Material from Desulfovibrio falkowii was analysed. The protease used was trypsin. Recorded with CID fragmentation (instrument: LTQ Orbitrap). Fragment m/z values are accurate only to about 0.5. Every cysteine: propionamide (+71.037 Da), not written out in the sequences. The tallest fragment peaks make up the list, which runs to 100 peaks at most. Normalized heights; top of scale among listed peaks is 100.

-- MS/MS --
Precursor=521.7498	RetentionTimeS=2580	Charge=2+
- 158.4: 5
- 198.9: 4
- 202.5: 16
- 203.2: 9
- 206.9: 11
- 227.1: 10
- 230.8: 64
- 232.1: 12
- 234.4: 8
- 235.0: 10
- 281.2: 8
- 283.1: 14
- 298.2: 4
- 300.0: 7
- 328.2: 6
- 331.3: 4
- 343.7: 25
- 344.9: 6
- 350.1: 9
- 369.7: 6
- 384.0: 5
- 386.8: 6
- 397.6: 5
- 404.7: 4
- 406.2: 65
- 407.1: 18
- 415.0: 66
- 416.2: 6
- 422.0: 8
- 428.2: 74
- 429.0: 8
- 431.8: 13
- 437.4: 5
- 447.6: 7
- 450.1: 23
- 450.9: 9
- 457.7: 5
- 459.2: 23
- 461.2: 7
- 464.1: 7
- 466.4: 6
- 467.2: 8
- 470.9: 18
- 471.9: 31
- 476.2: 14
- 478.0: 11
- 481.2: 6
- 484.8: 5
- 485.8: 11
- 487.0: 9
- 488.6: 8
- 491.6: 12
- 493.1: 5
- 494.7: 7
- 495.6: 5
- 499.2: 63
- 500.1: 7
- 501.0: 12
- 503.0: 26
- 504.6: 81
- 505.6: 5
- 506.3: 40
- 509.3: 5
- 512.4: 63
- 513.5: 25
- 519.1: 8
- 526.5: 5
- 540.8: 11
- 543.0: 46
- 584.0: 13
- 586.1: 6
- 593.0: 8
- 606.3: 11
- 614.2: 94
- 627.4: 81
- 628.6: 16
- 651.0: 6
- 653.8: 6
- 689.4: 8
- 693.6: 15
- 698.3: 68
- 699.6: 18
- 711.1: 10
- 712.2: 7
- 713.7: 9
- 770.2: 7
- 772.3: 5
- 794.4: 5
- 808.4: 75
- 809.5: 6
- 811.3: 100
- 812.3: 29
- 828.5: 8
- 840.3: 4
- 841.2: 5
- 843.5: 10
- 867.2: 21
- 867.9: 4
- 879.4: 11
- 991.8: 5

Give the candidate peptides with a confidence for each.
YADSFQVGR
Est. probability: 99%
Could also be: none found

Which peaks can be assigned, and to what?
b7 at 811.3; y7 at 808.4; p-H2O++ at 512.4; b7 iso1 at 812.3; y4 at 459.2; y6 at 693.6; y2 at 232.1; y5 at 606.3; a2 at 206.9; y8 at 879.4; b2 at 235.0; b3 at 350.1; y7 iso1 at 809.5; b7-NH3 at 794.4; y3 at 331.3

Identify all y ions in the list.
y2, y3, y4, y5, y6, y7 and y8.

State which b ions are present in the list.
b2, b3 and b7.